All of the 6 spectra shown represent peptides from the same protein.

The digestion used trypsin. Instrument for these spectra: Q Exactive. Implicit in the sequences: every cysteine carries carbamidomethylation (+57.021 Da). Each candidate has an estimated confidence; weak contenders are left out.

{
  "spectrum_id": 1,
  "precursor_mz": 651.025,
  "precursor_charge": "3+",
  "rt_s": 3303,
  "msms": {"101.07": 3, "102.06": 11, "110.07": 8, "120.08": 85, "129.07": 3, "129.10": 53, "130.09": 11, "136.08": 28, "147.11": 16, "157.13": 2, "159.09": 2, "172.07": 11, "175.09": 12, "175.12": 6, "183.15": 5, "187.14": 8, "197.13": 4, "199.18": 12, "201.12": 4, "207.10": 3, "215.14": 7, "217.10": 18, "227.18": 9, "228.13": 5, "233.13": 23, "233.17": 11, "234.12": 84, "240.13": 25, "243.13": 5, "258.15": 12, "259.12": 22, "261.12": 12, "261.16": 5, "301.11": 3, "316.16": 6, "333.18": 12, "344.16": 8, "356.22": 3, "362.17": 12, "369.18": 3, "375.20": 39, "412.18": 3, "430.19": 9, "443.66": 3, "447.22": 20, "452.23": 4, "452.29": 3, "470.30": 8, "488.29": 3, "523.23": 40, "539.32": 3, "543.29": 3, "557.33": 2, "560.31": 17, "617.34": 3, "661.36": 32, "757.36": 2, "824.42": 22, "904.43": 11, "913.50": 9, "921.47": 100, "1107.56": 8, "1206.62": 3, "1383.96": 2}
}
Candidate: NFIIEKVSVPYTLNGEK
Certainty: firm
Close rivals: none close
Identified fragments: 102.06 [imm(E)], 120.08 [imm(F)], 129.10 [y1-H2O], 130.09 [y1-NH3], 136.08 [imm(Y)], 147.11 [y1], 187.14 [int(TL-CO)], 197.13 [int(VP)], 199.18 [int(II-CO)], 215.14 [int(TL)], 227.18 [int(II)], 228.13 [int(LN)], 233.13 [int(PY-CO)], 233.17 [int(FI-CO)], 234.12 [a2], 243.13 [int(IE)], 258.15 [y2-H2O], 261.12 [int(PY)], 261.16 [int(FI)], 301.11 [int(NGE)], 333.18 [y3], 344.16 [int(PYT-H2O)], 356.22 [int(IIE)], 362.17 [int(PYT)], 375.20 [b3], 430.19 [y4-NH3], 447.22 [y4], 452.23 [y8-H2O²⁺], 470.30 [int(IEKV)], 488.29 [b4], 560.31 [y5], 617.34 [b5], 661.36 [y6], 824.42 [y7], 904.43 [y8-NH3], 913.50 [b8-H2O], 921.47 [y8], 1107.56 [y10], 1206.62 [y11]

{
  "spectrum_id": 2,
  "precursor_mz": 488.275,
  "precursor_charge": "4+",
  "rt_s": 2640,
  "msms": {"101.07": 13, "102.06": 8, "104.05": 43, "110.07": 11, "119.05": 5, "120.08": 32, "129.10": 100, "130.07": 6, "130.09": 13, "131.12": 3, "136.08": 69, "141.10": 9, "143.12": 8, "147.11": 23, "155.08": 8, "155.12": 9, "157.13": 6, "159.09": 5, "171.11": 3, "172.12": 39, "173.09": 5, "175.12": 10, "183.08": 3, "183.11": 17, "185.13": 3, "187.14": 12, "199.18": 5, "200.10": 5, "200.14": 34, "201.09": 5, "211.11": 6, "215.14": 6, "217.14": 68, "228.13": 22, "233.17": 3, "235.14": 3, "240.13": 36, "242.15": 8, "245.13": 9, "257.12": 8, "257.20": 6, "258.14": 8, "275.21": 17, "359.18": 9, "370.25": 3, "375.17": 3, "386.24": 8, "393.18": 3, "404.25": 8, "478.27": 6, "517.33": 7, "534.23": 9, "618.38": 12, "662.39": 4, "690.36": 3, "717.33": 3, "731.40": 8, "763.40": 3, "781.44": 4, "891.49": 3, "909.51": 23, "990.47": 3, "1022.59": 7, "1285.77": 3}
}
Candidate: MLNLQAEKLGAYTIEKK
Certainty: firm
Close rivals: none close
Identified fragments: 101.07 [imm(Q)], 102.06 [imm(E)], 104.05 [imm(M)], 129.10 [y1-H2O], 130.09 [y1-NH3], 136.08 [imm(Y)], 147.11 [y1], 217.14 [a2], 242.15 [int(LGA)], 245.13 [b2], 257.20 [y2-H2O], 275.21 [y2], 359.18 [b3], 370.25 [int(KLGA)], 386.24 [y3-H2O], 393.18 [int(GAYT)], 404.25 [y3], 517.33 [y4], 618.38 [y5], 731.40 [y13-NH3²⁺], 891.49 [y8-H2O], 909.51 [y8], 1022.59 [y9]

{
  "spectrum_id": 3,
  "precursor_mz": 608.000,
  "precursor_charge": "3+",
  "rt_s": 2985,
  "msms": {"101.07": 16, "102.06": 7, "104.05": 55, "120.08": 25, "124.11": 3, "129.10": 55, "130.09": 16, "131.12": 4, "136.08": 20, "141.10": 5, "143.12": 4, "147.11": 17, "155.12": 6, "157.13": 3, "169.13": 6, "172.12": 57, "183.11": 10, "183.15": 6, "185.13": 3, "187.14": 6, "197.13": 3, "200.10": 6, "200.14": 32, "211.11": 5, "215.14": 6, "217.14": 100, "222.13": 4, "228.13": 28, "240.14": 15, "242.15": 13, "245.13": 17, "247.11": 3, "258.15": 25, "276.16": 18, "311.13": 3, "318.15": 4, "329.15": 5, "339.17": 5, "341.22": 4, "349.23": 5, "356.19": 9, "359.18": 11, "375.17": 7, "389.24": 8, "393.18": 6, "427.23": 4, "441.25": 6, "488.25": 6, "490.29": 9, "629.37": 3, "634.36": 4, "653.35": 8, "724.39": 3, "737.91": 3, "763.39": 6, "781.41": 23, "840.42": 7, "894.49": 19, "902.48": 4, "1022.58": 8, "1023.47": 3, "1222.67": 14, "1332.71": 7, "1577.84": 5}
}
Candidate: MLNLQAEKLGAYTIEK
Certainty: firm
Close rivals: none close
Identified fragments: 101.07 [imm(Q)], 102.06 [imm(E)], 104.05 [imm(M)], 129.10 [y1-H2O], 130.09 [y1-NH3], 136.08 [imm(Y)], 147.11 [y1], 187.14 [int(TI-CO)], 197.13 [int(TI-H2O)], 200.10 [int(QA)], 200.14 [int(LN-CO)], 215.14 [int(TI)], 217.14 [a2], 228.13 [int(LN)], 242.15 [int(LQ)], 245.13 [b2], 258.15 [y2-H2O], 276.16 [y2], 311.13 [int(QAE-H2O)], 329.15 [int(QAE)], 341.22 [int(LNL)], 356.19 [int(NLQ)], 359.18 [b3], 389.24 [y3], 393.18 [int(GAYT)], 427.23 [int(NLQA)], 490.29 [y4], 653.35 [y5], 724.39 [y6], 763.39 [y7-H2O], 781.41 [y7], 894.49 [y8], 1022.58 [y9], 1222.67 [y11], 1332.71 [b12], 1577.84 [y14]

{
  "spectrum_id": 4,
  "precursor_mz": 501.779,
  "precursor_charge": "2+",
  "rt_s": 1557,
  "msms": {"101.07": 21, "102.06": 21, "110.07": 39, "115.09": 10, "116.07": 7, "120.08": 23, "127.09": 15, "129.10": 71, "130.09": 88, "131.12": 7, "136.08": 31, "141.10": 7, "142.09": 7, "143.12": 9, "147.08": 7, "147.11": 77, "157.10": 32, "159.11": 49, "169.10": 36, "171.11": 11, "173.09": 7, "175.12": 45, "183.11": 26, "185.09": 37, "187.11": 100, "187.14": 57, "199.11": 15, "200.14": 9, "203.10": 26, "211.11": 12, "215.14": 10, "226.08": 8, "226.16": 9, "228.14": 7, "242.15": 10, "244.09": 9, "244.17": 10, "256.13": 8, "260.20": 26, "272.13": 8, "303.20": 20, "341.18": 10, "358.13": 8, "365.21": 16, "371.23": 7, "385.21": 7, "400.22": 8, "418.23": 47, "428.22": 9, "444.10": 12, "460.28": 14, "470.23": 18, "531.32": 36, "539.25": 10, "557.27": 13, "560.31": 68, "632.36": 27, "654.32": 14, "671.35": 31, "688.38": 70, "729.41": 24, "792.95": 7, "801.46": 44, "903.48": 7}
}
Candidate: VSSPTAAEIK
Certainty: firm
Close rivals: none close
Identified fragments: 102.06 [imm(E)], 129.10 [y1-H2O], 130.09 [y1-NH3], 147.11 [y1], 159.11 [a2], 169.10 [b2-H2O], 187.11 [b2], 256.13 [b3-H2O], 260.20 [y2], 272.13 [int(SSP)], 341.18 [int(PTAA)], 365.21 [y7²⁺], 371.23 [y3-H2O], 385.21 [int(AAEI)], 460.28 [y4], 470.23 [int(PTAAE)], 531.32 [y5], 632.36 [y6], 729.41 [y7], 903.48 [y9]

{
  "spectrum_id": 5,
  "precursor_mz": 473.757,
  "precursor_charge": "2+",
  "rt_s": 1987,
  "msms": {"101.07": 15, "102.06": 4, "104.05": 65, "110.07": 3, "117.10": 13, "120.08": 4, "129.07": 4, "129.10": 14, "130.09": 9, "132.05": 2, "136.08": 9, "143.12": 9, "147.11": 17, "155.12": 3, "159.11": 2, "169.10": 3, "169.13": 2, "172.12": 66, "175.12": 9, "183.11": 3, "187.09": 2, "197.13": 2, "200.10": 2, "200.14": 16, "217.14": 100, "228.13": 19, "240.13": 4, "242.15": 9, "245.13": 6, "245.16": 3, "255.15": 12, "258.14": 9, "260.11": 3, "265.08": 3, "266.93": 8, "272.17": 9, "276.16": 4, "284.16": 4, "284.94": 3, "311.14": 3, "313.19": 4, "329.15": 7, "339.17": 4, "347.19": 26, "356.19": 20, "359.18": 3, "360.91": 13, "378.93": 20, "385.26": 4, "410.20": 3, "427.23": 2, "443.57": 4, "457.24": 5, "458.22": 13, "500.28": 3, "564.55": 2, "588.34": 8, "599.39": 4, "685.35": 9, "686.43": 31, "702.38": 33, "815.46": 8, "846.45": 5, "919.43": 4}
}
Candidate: MLNLQAEK
Certainty: firm
Close rivals: none close
Identified fragments: 101.07 [imm(Q)], 102.06 [imm(E)], 104.05 [imm(M)], 129.10 [y1-H2O], 130.09 [y1-NH3], 147.11 [y1], 200.10 [int(QA)], 200.14 [int(LN-CO)], 217.14 [a2], 228.13 [int(LN)], 242.15 [int(LQ)], 245.13 [b2], 258.14 [y2-H2O], 276.16 [y2], 311.14 [int(QAE-H2O)], 313.19 [int(LQA)], 329.15 [int(QAE)], 347.19 [y3], 356.19 [int(NLQ)], 359.18 [b3], 427.23 [int(NLQA)], 457.24 [y4-H2O], 458.22 [y4-NH3], 588.34 [y5], 685.35 [y6-NH3], 702.38 [y6], 815.46 [y7]

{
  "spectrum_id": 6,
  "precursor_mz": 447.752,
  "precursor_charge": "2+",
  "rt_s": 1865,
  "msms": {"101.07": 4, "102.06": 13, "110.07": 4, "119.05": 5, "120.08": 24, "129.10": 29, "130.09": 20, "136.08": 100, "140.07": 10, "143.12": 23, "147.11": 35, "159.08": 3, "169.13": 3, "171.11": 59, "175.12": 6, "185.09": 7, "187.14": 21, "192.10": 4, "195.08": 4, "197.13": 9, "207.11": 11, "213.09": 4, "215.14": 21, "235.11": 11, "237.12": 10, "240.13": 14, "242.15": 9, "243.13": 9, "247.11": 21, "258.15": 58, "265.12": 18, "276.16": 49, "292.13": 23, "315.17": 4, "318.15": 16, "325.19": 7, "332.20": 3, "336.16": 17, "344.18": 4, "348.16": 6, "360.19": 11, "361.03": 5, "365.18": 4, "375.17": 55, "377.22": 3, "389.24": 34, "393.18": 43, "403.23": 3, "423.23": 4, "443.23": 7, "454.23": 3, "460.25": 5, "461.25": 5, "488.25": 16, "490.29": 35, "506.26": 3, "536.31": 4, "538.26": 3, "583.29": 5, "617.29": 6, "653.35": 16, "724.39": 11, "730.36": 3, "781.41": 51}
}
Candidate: LGAYTIEK
Certainty: firm
Close rivals: none close
Identified fragments: 102.06 [imm(E)], 129.10 [y1-H2O], 130.09 [y1-NH3], 136.08 [imm(Y)], 143.12 [a2], 147.11 [y1], 171.11 [b2], 187.14 [int(TI-CO)], 197.13 [int(TI-H2O)], 207.11 [int(AY-CO)], 215.14 [int(TI)], 235.11 [int(AY)], 237.12 [int(YT-CO)], 242.15 [b3], 243.13 [int(IE)], 247.11 [int(YT-H2O)], 258.15 [y2-H2O], 265.12 [int(YT)], 276.16 [y2], 292.13 [int(GAY)], 318.15 [int(AYT-H2O)], 336.16 [int(AYT)], 344.18 [int(TIE)], 389.24 [y3], 393.18 [int(GAYT)], 488.25 [b5-H2O], 490.29 [y4], 506.26 [b5], 653.35 [y5], 724.39 [y6], 781.41 [y7]

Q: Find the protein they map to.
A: Lipoprotein (HMPREF9195_00857, A0AA87NMN1, Treponema medium).

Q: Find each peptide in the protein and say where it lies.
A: MLNLQAEK (68-75), MLNLQAEKLGAYTIEK (68-83), MLNLQAEKLGAYTIEKK (68-84), LGAYTIEK (76-83), NFIIEKVSVPYTLNGEK (85-101), VSSPTAAEIK (130-139).

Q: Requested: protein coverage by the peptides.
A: 31%, that is 44 of 143 residues.